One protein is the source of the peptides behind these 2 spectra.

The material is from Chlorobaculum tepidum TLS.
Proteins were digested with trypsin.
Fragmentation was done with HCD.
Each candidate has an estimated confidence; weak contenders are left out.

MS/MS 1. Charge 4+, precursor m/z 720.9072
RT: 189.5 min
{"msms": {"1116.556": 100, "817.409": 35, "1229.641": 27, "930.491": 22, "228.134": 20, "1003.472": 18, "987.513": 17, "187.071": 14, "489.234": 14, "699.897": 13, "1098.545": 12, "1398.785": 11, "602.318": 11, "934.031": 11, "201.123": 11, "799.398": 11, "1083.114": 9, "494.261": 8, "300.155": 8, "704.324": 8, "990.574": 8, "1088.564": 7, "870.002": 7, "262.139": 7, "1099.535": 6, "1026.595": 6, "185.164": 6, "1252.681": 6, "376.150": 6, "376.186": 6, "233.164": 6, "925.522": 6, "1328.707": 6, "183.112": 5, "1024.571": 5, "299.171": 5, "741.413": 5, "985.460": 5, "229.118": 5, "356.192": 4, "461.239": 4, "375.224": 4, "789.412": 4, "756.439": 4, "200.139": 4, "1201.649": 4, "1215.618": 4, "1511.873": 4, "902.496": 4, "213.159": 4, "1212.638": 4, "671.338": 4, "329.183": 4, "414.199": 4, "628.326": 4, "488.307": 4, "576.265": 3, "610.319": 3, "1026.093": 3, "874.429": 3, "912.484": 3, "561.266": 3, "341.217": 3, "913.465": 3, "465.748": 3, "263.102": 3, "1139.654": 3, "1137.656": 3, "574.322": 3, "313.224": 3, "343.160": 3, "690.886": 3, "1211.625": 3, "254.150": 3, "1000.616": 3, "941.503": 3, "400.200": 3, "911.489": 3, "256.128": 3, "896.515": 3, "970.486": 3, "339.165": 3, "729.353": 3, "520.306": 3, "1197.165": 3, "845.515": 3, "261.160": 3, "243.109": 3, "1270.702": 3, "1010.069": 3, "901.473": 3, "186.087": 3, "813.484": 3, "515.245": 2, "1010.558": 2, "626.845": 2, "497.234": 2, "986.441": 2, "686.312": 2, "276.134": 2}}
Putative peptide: AGVIFDINAIQNILPHRYPFLLIDK (99%)
Peaks accounted for:
b(3)+ 228.134
y(11)++ 699.897
y(11)+ 1398.785
y(15)++ 934.031
y(18)++ 1083.114
y(16)++ 990.574
y(14)++ 870.002
y(2)+ 262.139
y(17)++ isotope 1026.595
internal IFD 376.186
y(15)-NH3++ 925.522
internal INA 299.171
internal IQN 356.192
y(3)+ 375.224
y(12)++ 756.439
a(3)+ 200.139
y(12)+ 1511.873
internal DINA 414.199
y(4)+ 488.307
y(17)++ 1026.093
b(4)+ 341.217
y(19)++ 1139.654
a(4)+ 313.224
internal DIN 343.160
y(11)-H2O++ 690.886
b(21)++ 1197.165
y(7)+ 845.515
y(21)++ 1270.702
b(9)+ 901.473

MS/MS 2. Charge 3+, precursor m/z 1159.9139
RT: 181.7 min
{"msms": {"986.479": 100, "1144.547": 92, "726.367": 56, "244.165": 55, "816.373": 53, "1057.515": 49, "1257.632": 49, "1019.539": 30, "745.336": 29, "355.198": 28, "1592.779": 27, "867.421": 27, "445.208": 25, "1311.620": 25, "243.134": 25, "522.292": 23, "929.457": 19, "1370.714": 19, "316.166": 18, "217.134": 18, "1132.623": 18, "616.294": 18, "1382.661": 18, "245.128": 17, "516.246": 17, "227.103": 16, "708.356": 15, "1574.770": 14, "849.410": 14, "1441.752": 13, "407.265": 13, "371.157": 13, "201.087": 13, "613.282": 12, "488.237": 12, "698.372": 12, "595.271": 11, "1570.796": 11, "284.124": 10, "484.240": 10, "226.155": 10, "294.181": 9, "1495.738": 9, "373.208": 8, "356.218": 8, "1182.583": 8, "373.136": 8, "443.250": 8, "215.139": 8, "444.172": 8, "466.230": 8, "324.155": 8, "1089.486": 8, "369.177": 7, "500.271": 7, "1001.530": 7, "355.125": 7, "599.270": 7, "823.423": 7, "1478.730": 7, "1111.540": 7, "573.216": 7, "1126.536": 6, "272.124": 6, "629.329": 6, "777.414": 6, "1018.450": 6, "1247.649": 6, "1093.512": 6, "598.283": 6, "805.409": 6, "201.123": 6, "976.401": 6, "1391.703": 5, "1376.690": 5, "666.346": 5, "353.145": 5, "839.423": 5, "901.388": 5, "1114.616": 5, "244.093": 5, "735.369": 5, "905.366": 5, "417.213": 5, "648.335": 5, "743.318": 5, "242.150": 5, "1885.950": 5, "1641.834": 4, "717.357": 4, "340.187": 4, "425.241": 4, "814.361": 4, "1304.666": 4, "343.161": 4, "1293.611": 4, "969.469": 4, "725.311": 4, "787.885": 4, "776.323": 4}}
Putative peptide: IELSGPEPPVLDGSSNPFAEALLSAGIAEQDEPK (99%)
Peaks accounted for:
y(9)+ 986.479
y(11)+ 1144.547
b(7)+ 726.367
y(2)+ 244.165
y(7)+ 816.373
y(10)+ 1057.515
y(12)+ 1257.632
b(10)+ 1019.539
y(6)+ 745.336
y(3)-H2O+ 355.198
b(16)+ 1592.779
internal PFAE 445.208
b(2)+ 243.134
internal PPVLD 522.292
y(8)+ 929.457
y(13)+ 1370.714
internal PFA 316.166
internal PF-CO 217.134
b(11)+ 1132.623
y(5)+ 616.294
internal PF 245.128
internal PFAEA 516.246
internal PE 227.103
b(7)-H2O+ 708.356
b(16)-H2O+ 1574.770
y(14)+ 1441.752
internal PPVL 407.265
internal SGPE 371.157
internal AE 201.087
y(4)+ 488.237
a(7)+ 698.372
y(15)+ 1570.796
internal GPE 284.124
y(2)-H2O+ 226.155
internal PPV 294.181
y(3)+ 373.208
b(3)+ 356.218
internal EQD 373.136
b(4)+ 443.250
a(2)+ 215.139
internal AEQD 444.172
internal PEP 324.155
b(5)+ 500.271
b(10)-H2O+ 1001.530
internal EQD-H2O 355.125
y(5)-NH3+ 599.270
b(8)+ 823.423
b(15)+ 1478.730
y(11)-H2O+ 1126.536
internal AEA 272.124
internal PFAEAL 629.329
b(12)+ 1247.649
y(5)-H2O+ 598.283
b(8)-H2O+ 805.409
internal LS 201.123
b(14)+ 1391.703
y(27)++ 1376.690
b(11)-H2O+ 1114.616
internal QD 244.093
internal AGI 242.150
y(18)+ 1885.950
y(16)+ 1641.834
b(4)-H2O+ 425.241
b(13)+ 1304.666

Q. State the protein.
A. Bifunctional enzyme LpxC/FabZ (lpxC/fabZ, Q8KBX0).

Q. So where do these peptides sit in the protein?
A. IELSGPEPPVLDGSSNPFAEALLSAGIAEQDEPK (94-127), AGVIFDINAIQNILPHRYPFLLIDK (320-344).

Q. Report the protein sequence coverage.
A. 59 of the 467 residues, or 13%.